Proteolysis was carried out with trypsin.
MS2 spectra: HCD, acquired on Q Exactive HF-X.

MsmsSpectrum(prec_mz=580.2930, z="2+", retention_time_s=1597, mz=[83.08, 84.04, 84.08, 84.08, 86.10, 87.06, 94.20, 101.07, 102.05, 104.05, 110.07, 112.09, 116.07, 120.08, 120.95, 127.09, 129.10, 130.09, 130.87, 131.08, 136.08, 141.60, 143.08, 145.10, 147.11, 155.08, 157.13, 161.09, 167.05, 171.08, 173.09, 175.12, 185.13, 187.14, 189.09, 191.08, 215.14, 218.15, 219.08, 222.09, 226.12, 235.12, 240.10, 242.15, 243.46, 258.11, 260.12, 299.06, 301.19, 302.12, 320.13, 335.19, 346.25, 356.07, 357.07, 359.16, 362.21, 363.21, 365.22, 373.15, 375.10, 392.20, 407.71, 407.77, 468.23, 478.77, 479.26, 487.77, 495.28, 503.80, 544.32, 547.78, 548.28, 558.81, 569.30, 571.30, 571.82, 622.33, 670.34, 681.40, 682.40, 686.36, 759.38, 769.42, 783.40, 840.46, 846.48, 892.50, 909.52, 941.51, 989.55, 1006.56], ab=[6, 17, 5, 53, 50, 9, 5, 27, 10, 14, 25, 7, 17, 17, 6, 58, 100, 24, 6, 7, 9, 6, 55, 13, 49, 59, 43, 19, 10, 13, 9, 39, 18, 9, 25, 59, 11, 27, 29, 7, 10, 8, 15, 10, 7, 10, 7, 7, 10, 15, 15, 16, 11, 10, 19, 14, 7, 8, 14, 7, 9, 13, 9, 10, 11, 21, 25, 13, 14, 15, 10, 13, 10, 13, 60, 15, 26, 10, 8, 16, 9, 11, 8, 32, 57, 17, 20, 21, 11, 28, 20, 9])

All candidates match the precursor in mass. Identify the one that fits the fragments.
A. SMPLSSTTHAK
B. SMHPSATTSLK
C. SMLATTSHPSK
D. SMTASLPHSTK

SMTASLPHSTK, choice D. Matched b and y ions stand at 4 for A, 3 for B, 3 for C and 9 for D.

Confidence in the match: high, 99%
Fragment annotation: 84.08 imm K-NH3; 86.10 imm L/I; 104.05 imm M; 110.07 imm H; 129.10 y1-H2O; 130.09 y1-NH3; 147.11 y1; 191.08 a2; 219.08 b2; 260.12 internal-TAS; 302.12 b3-H2O; 320.13 b3; 335.19 y3; 373.15 b4-H2O; 569.30 y5; 670.34 b7-H2O; 682.40 y6; 769.42 y7; 840.46 y8; 941.51 y9